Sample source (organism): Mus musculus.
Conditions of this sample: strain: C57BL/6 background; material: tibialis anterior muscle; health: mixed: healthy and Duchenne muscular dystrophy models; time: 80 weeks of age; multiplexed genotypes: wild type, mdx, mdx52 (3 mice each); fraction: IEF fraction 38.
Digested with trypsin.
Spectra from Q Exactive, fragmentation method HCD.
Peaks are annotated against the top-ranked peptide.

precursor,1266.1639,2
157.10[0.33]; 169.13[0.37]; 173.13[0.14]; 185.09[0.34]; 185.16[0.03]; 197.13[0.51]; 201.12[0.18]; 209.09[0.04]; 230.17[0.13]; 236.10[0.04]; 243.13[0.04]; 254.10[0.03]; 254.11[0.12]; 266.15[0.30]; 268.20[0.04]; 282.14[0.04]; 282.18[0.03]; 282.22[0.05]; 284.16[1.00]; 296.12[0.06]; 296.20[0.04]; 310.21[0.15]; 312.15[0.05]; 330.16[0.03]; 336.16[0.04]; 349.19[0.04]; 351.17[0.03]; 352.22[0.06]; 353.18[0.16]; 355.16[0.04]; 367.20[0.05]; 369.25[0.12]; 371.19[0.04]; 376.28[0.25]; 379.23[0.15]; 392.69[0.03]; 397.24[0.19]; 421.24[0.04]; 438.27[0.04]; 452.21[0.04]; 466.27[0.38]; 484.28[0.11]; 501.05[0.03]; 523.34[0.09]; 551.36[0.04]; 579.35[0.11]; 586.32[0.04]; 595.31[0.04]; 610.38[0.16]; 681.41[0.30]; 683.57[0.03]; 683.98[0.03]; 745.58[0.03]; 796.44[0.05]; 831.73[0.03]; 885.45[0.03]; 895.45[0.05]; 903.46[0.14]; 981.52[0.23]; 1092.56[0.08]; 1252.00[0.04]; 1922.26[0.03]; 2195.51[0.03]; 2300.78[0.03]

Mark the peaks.
* 157.10 = a_2
* 169.13 = PV-28 internal
* 173.13 = IS-28 internal
* 185.09 = b_2
* 197.13 = PV internal
* 201.12 = IS internal
* 230.17 = tag ion
* 243.13 = IE internal
* 266.15 = b_3-18
* 282.14 = PPS internal
* 284.16 = b_3
* 310.21 = PVI internal
* 312.15 = SIE-18 internal
* 330.16 = SIE internal
* 369.25 = a_4
* 376.28 = y_1
* 379.23 = b_4-18
* 397.24 = b_4
* 466.27 = b_5-18
* 484.28 = b_5
* 523.34 = y_2
* 579.35 = b_6-18
* 610.38 = y_3
* 681.41 = y_4
* 796.44 = y_5
* 903.46 = y_15(2+)
* 981.52 = y_7
* 1092.56 = y_8-17

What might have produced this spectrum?
SPVISIEPPSSTVQQGQDASFK[TMT6plex] (99%)

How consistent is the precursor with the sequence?
The theoretical value, m/z 1266.1632, yields a relative error of +0.6 ppm.

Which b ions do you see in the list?
b2, b3, b4 and b5.

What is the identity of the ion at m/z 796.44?
It is y_5 at m/z 796.44: the last 5 residues (DASFK), charge 1+.